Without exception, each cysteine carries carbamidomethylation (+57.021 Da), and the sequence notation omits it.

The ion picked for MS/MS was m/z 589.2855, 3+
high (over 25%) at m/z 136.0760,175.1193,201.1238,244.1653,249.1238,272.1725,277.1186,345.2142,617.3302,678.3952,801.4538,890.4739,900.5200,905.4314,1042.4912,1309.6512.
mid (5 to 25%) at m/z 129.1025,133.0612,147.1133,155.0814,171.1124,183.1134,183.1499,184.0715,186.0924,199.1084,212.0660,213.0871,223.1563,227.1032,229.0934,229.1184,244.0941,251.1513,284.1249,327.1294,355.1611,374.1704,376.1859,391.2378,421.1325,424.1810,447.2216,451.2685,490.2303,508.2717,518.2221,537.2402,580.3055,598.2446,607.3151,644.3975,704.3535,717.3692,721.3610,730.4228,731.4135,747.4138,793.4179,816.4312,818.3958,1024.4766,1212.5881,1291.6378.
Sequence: DLNNPGIHSYFWFR
Assignment confidence: 0.99
Other contenders: nothing close
Modified residues: none | Molecular formula: C84H112N22O21 | Mass error: -1.5 ppm | Matched intensity: 29% | Protein: S-adenosyl-L-methionine-dependent methyltransferase (SMACR_09972, A0A8S8ZF70) | Protein positions: 402-415 | Taxon: Sordaria macrospora | Observed mass: 1764.835 Da | Order not shown by the fragments: D1-L2, G6-I7, Y10-F11, W12-F13
Annotated peaks: {"y1": 175.1193, "y3": 508.2717, "y5": 818.3958, "y6": 905.4314, "y7": 1042.4912, "y9": 1212.5881, "y10": 1309.6512, "b2": 229.1184, "y7-H2O": 1024.4766, "y10-H2O": 1291.6378, "a2": 201.1238, "imm Y": 136.0760}

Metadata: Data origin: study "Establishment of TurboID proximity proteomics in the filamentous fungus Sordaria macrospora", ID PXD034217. The biological source of the sample is Sordaria macrospora. Sample details: material: mycelium; medium: Sordaria Westergaard's medium with 50 nM biotin and 40 mg/L arginine; time: 4 days growth; treatment: biotin boost 10 µM, 30 min; extract: biotin affinity purification (Strep-Tactin). Digestion of the proteins employed trypsin. The mass spectrometer used for acquisition was Q Exactive HF. Fragments with a clear isotope pattern were recalculated as singly charged ions.